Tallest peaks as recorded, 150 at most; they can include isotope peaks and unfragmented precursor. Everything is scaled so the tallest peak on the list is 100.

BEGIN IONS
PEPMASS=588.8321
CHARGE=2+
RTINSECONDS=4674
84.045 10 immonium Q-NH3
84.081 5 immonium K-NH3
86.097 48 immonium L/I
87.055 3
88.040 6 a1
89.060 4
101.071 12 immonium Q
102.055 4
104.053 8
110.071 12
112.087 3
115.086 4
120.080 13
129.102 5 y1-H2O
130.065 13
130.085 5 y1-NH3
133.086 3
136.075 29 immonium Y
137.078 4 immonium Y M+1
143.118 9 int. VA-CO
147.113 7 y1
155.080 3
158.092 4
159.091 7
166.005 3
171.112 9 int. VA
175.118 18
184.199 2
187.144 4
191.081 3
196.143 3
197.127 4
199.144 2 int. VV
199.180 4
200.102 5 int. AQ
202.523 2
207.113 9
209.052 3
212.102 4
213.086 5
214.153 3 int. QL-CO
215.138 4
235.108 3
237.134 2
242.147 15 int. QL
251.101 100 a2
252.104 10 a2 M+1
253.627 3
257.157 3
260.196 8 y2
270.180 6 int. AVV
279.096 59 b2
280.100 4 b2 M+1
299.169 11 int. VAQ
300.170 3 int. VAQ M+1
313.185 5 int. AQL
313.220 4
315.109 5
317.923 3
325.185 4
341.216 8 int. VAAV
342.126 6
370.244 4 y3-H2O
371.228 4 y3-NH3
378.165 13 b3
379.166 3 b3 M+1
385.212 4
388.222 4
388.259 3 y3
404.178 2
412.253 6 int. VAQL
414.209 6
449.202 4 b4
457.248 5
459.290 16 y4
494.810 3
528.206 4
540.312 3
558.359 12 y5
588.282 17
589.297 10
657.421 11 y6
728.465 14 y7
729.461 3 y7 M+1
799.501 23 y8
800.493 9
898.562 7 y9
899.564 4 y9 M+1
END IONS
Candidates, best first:
  DYVAAVVAQLK (0.99)
Formula: C54H89N13O16
Calculated mass: 1175.6550 Da
Matched intensity: 68%
Bond coverage: 9 of 10
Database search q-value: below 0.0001
Source protein: Threonine--tRNA ligase (thrS, A0A0K2G831)
Taxon: Nitrospira moscoviensis

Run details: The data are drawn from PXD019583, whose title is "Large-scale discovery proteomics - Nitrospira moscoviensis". The sample originates from Nitrospira moscoviensis. Conditions of this sample: run type: fraction series; strain: M-1; genome: NZ_CP011801.1; material: cells; medium: NOB mineral salts medium with nitrite; setting: membrane bioreactor, steady state; extract: soluble protein fraction, high pH reversed-phase fractionated; fraction: high pH fraction 8. Digestion enzyme: trypsin. The mass spectrometer was Q Exactive.